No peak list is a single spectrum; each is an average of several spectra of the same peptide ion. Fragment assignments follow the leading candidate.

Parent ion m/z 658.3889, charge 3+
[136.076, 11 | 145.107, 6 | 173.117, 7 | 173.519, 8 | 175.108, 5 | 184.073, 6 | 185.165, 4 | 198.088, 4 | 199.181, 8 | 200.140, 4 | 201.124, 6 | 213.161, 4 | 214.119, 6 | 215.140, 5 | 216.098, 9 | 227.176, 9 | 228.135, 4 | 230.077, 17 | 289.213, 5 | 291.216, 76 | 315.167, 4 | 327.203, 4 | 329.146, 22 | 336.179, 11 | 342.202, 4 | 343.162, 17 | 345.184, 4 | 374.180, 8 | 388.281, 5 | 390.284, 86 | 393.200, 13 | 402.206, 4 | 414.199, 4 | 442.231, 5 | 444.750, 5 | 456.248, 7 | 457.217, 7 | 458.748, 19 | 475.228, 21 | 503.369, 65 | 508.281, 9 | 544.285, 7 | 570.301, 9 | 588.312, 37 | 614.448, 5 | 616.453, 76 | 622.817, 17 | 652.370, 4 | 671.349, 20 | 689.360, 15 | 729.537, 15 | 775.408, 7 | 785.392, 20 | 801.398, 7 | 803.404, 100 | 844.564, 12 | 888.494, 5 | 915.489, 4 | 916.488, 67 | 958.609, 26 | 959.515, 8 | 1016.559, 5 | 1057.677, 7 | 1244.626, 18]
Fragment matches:
145.107 → whole tag
185.165 → int(IV-CO)
198.088 → int(TN-H2O)
199.181 → int(IL-CO)
200.140 → int(NI-CO)
213.161 → int(IV)
214.119 → int(VN)
215.140 → int(TI)
216.098 → int(TN)
227.176 → int(IL)
228.135 → int(NI)
230.077 → int(ND)
291.216 → y1
327.203 → int(NIV)
329.146 → int(VND)
342.202 → int(DIL)
343.162 → int(NDI)
374.180 → b2
390.284 → y2
442.231 → int(IVND)
456.248 → int(NDIL)
457.217 → b3-H2O
475.228 → b3
503.369 → y3
570.301 → b4-H2O
588.312 → b4
616.453 → y4
671.349 → b5-H2O
689.360 → b5
729.537 → y5
775.408 → a6
785.392 → b6-H2O
803.404 → b6
844.564 → y6
888.494 → a7
916.488 → b7
958.609 → y7
1057.677 → y8
1244.626 → b10
Assignment: [+144.1021]-NDTITNIVNDILLVK[+144.1021]
Match probability: 0.99
Mods: an iTRAQ 4-plex tag on the N-terminus and an iTRAQ 4-plex tag on K15 | Matched intensity: 82% | Bonds covered: 13 of 14

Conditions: The sample derives from Plasmodium falciparum. The technique used to fragment the peptides was HCD.